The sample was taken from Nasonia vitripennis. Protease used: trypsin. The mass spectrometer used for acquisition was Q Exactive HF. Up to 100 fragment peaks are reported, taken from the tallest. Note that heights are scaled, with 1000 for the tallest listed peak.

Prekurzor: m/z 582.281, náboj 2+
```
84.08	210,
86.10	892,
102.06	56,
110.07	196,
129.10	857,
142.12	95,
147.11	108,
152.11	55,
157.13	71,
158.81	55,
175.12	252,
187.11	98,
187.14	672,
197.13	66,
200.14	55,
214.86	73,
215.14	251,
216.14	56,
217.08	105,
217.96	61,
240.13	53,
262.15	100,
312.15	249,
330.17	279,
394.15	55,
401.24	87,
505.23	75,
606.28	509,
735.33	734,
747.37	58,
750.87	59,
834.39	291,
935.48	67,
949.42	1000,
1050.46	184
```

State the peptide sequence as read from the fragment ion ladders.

Given a precursor m/z of 582.281 and a charge of 2+, the neutral mass equals 1162.547 Da.

Here is the y series, read from the C-terminus and starting from water plus a proton (19.018):
y1 175.12: +156.10 = R
y2 262.15: +87.03 = S
y4 505.23: +243.08 = a gap consistent with D + Q, or E + N
y5 606.28: +101.05 = T
y6 735.33: +129.05 = E
y7 834.39: +99.06 = V
y8 949.42: +115.03 = D
y9 1050.46: +101.04 = T
Last y ion to whole peptide (MH+): 113.09 = L/I

b series (read from the N-terminus; start 1.007, a proton):
b2 215.14: +214.13 = a gap consistent with L/I + T
b3 330.17: +115.03 = D

Sequence with mass gaps: LTDVET[gap 243.08]SR. L stands for leucine or isoleucine, which have the same mass.

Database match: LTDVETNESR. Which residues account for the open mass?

- NE: calculated 243.086, observed 243.08
Its calculated mass is 1162.547 Da, and the precursor gives 1162.547.

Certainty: 99%
Matched peaks:
86.10 Imm-L/I
102.06 Imm-E
175.12 y1
187.14 a2
197.13 b2-18
215.14 b2
217.08 int. TD
262.15 y2
312.15 b3-18
330.17 b3
505.23 y4
606.28 y5
735.33 y6
834.39 y7
949.42 y8
1050.46 y9